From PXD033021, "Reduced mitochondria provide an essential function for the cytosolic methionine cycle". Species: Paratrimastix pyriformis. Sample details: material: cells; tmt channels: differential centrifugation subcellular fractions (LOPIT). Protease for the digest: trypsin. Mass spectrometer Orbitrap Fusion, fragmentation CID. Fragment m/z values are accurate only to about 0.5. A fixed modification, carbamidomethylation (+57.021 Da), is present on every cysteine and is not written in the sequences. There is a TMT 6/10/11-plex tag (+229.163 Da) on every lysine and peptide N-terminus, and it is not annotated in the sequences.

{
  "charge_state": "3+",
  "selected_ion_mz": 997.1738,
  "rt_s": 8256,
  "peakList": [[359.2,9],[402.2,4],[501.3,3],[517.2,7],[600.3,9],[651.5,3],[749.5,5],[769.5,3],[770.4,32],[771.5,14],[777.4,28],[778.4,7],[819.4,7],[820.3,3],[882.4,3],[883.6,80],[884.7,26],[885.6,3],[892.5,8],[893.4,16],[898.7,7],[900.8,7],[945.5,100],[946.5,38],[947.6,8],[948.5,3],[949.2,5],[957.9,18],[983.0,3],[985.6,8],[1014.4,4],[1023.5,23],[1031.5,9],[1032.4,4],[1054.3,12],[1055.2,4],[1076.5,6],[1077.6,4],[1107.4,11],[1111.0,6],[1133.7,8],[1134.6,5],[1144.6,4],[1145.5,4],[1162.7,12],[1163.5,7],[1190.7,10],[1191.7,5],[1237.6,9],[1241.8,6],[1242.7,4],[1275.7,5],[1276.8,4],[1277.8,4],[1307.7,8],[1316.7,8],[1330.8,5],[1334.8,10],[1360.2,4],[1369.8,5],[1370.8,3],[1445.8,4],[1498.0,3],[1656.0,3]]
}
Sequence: GDVVGLLPNFQQSAGSGGMPAPYSASPR
How sure: 99%
Elemental formula: C128[13C]4H206N35[15N]O41S | Calculated monoisotopic mass: 2988.4966 Da | Bond coverage: 16 of 27 | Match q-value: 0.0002 | Source protein: Alpha-1,4 glucan phosphorylase (PAPYR_3115, A0ABQ8UUU0) | Location: 38-65 | Measured neutral mass: 2988.500 Da | Order not shown by the fragments: G1-D2, G5-L6, P8-F10, S13-A14, G15-S16, P20-A21, P22-Y23, S24-A25, S26-R28
Assigned peaks:
359.2 y3
402.2 b2
501.3 b3
517.2 y5
600.3 b4
770.4 b6
771.5 b6 13C
777.4 y7
778.4 y7 13C
883.6 b7
884.7 b7 13C
900.8 b16²⁺
945.5 y9
946.5 y9 13C
957.9 b18²⁺
1023.5 b19²⁺
1054.3 y21²⁺
1076.5 y10
1107.4 b21²⁺
1133.7 y11
1134.6 y11 13C
1190.7 y12
1191.7 y12 13C
1237.6 b23²⁺
1241.8 b10
1242.7 b10 13C
1334.8 y14
1369.8 b11
1370.8 b11 13C
1498.0 b12
1656.0 b14